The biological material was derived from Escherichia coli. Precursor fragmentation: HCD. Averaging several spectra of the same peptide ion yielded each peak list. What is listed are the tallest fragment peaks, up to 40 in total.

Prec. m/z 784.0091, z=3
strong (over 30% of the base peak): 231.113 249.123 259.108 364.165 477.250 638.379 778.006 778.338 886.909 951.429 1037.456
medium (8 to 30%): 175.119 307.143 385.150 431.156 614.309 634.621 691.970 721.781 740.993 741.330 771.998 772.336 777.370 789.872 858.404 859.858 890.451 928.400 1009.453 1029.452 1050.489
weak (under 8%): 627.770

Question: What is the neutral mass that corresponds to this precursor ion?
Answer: Multiplying (m/z − 1.00728) by 3 gives a neutral mass of 2349.005 Da.

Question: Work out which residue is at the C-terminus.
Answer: K (lysine).

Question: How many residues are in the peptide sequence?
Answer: The peptide is 19 residues long.

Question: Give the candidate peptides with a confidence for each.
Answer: EFGDEGHREGWC(cam)LYHLGC(cam)K - 0.99

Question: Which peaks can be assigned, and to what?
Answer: 307.14: y2 | 364.17: y3 | 477.25: y4 | 614.31: y5 | 777.37: y6 | 890.45: y7 | 1050.49: y8 | 789.87: y12²⁺ | 858.40: y13²⁺ | 886.91: y14²⁺ | 951.43: y15²⁺ | 1037.46: y17²⁺ | 691.97: y17³⁺ | 740.99: y18³⁺ | 928.40: b8 | 259.11: b2-H2O | 431.16: b4-H2O | 721.78: b12-H2O²⁺ | 859.86: b14-H2O²⁺ | 249.12: a2 | 778.01: p-H2O³⁺ | 778.34: p-NH3³⁺ | 741.33: y18³⁺ isotope